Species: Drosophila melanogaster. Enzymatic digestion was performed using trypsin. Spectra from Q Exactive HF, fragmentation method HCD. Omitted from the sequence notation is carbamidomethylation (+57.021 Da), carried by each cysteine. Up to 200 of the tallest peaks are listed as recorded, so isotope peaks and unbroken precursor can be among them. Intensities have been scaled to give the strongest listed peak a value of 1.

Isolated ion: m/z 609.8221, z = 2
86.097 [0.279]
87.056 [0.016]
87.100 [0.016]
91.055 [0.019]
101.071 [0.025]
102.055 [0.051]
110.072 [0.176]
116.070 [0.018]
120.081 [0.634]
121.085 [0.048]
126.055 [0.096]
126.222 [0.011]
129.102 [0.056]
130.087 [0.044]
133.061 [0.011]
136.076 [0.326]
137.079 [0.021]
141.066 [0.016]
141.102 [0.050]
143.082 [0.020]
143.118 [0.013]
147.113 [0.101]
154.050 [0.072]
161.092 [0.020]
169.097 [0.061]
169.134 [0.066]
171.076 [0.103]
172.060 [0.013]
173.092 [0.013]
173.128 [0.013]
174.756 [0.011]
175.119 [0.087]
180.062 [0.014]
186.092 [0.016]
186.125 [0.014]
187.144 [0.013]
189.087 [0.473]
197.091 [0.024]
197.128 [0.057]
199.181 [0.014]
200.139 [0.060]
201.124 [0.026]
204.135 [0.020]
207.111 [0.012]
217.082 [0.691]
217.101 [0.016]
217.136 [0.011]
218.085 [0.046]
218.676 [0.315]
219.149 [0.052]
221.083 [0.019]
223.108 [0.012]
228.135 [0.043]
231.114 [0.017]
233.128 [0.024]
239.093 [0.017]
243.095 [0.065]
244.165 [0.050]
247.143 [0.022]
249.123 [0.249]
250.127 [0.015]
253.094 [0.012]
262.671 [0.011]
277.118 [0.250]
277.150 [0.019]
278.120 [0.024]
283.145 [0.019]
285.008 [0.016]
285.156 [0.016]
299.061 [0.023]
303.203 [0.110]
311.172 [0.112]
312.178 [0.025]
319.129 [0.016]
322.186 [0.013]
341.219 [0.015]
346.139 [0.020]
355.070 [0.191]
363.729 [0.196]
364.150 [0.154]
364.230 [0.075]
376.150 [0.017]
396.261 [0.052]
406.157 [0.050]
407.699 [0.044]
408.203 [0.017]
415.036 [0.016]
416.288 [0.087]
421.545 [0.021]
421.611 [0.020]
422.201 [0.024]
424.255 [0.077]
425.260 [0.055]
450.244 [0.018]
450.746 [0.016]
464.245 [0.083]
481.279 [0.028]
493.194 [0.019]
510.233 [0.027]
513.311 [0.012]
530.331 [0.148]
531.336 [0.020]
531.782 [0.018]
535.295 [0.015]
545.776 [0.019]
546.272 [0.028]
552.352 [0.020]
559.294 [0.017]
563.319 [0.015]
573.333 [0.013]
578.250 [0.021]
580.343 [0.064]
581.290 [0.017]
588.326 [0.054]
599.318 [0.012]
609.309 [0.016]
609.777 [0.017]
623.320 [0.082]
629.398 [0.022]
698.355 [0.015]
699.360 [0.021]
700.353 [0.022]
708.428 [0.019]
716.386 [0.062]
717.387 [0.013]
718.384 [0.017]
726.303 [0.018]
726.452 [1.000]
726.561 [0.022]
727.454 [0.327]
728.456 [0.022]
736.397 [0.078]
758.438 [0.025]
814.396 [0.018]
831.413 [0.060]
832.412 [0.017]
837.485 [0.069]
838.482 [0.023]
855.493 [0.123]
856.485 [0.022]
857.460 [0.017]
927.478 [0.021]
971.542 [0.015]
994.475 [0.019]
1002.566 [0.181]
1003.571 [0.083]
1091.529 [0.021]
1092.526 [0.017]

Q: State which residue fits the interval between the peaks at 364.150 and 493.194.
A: The distance between the peaks is 129.044, which fits the residue mass of glutamate (E), 129.043.

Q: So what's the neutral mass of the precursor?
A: A neutral mass of 1217.630 Da follows from (m/z − 1.00728) × 2.

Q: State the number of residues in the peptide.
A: It contains 11 residues.

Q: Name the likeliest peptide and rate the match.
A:
1. SEFEPVNIGVK (near certain, 99%)

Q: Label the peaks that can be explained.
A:
86.097,immonium L/I
87.056,immonium N
87.100,immonium L/I M+1
102.055,immonium E
120.081,immonium F
121.085,immonium F M+1
129.102,y1-H2O
130.087,y1-NH3
147.113,y1
169.134,int PV-CO
189.087,a2
197.128,int PV
200.139,int NI-CO
217.082,b2
218.085,b2 M+1
228.135,int NI
249.123,int EF-CO
250.127,int EF-CO M+1
277.118,int EF
278.120,int EF M+1
285.156,int NIG
303.203,y3
311.172,int PVN
346.139,b3-H2O
363.729,y7(2+)
364.150,b3
364.230,y7(2+) M+1
416.288,y4
424.255,int PVNI
481.279,int PVNIG
493.194,b4
530.331,y5
531.336,y5 M+1
580.343,int PVNIGV
629.398,y6
726.452,y7
727.454,y7 M+1
728.456,y7 M+2
837.485,y8-H2O
838.482,y8-H2O M+1
855.493,y8
1002.566,y9
1003.571,y9 M+1
Apparently also in the isolation window: AETHALLPYDQYLHR (3+), giving y1 175.119, y2 312.178, y3 425.260, b5 510.233, y4 588.326, b6 623.320, y5 716.386, b7 736.397, y6 831.413, y7 994.475, y8 1091.529